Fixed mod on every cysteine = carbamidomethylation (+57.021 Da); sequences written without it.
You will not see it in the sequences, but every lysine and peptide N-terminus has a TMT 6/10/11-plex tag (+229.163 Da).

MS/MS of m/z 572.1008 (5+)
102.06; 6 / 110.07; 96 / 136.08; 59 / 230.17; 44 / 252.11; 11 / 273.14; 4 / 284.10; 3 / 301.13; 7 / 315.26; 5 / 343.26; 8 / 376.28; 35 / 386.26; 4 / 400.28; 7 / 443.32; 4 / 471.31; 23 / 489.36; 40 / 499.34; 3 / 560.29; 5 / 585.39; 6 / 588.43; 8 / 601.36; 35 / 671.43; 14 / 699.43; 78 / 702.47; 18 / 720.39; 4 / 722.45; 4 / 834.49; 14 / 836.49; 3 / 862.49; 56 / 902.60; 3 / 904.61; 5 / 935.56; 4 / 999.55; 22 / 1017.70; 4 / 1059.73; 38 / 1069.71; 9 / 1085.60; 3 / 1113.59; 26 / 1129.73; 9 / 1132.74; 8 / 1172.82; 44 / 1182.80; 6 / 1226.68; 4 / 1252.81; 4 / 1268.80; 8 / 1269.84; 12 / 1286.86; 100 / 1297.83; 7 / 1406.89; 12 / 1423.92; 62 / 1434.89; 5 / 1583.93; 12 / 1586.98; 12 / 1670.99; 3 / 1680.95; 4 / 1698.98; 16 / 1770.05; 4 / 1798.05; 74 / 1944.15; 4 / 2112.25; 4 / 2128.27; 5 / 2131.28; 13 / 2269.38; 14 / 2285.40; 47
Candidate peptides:
* SNELGDVGVHCVLQGLQTPSCK (low)
Annotation: 376.28 -> y(1) +K, 720.39 -> y(4) +PSC, 560.29 -> b(3) +SNE, 102.06 -> Imm-E, 110.07 -> Imm-H, 230.17 -> whole tag

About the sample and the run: Material from Homo sapiens was analysed. Enzyme: trypsin. These spectra were measured on Q Exactive HF-X. Charge deconvolution was applied to those fragments whose charge was readable.